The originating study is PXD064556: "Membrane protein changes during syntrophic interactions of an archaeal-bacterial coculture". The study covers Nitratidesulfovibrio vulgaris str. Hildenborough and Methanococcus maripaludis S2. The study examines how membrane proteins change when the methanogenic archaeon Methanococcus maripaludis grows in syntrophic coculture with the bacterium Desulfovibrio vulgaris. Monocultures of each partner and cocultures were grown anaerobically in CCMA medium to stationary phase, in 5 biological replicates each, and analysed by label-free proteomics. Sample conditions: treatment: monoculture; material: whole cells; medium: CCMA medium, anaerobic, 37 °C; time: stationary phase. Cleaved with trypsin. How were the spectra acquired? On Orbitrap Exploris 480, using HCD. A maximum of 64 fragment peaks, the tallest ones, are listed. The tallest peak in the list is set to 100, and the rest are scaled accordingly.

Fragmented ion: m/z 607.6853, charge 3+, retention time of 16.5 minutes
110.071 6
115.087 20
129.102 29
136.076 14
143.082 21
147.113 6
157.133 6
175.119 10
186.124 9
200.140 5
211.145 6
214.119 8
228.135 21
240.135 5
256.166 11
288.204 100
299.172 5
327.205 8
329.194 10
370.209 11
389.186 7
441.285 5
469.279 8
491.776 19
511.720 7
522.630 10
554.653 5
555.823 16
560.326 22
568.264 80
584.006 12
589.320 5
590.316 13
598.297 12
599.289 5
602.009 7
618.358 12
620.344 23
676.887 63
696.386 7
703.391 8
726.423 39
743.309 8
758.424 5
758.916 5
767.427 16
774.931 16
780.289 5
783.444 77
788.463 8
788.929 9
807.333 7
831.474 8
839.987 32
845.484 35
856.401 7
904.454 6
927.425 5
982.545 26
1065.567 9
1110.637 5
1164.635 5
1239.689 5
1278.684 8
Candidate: AALNVIEKHGGISKDIR, near certain, 99%
PTMs: none
Mass error: +4.0 ppm
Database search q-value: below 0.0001
Protein match: 3-isopropylmalate dehydratase large subunit (leuC, Q6LY44)
Protein positions: 314-330
Species: Methanococcus maripaludis
Measured neutral mass: 1820.034 Da
Fragment annotation:
175.119	y1+
288.204	y2+
618.358	y5+
788.463	y7+
845.484	y8+
982.545	y9+
491.776	y9++
1110.637	y10+
555.823	y10++
1239.689	y11+
620.344	y11++
676.887	y12++
726.423	y13++
783.444	y14++
522.630	y14+++
839.987	y15++
560.326	y15+++
584.006	y16+++
143.082	b2+
256.166	b3+
370.209	b4+
469.279	b5+
767.427	b15++
774.931	y14-NH3++
831.474	y15-NH3++
758.424	b15-H2O++
758.916	b15-NH3++
115.087	a2+
441.285	a5+
602.009	precursor-NH3+++
186.124	internal NV-CO
200.140	internal LN-CO
214.119	internal NV
228.135	internal LN
299.172	internal ALN
327.205	internal LNV
110.071	imm(H)